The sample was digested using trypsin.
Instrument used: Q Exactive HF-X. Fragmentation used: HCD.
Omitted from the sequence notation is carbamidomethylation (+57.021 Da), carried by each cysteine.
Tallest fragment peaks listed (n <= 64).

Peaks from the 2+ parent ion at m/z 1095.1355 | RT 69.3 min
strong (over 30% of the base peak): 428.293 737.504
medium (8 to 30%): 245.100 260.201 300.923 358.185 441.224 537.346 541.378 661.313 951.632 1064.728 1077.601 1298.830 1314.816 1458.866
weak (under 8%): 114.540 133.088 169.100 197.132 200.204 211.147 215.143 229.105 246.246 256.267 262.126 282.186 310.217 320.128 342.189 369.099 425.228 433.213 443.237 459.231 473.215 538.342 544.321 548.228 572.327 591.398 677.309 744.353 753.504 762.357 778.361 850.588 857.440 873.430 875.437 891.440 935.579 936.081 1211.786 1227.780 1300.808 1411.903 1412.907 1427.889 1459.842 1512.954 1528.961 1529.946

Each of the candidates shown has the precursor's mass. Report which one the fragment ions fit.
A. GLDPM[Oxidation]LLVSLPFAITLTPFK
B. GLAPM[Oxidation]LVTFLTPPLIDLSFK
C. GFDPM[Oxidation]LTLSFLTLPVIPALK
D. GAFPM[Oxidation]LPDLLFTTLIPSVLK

C (GFDPM[Oxidation]LTLSFLTLPVIPALK).

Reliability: 99%
Fragment annotation:
- y4, 428.29
- y7, 737.50
- internal PM[Oxidation], 245.10
- y9, 951.63
- y10, 1064.73
- y12, 1298.83
- internal PM[Oxidation]L, 358.19
- y2, 260.20
- y5, 541.38
- y8, 850.59
- y11, 1211.79
- b7, 778.36
- b6, 677.31
- y13 M+1, 1412.91
- internal IPA, 282.19
- internal LPV, 310.22
- internal PV, 197.13
- b8, 891.44
- internal DPM[Oxidation]L, 473.22
- y13, 1411.90
- y17²⁺ M+1, 936.08
- y14, 1512.95
- internal PA, 169.10
- internal PVIPAL, 591.40
- internal PM[Oxidation]LT, 459.23
- internal LP, 211.15
- b8-H2O, 873.43
- y17²⁺, 935.58
- b3, 320.13
- internal LT, 215.14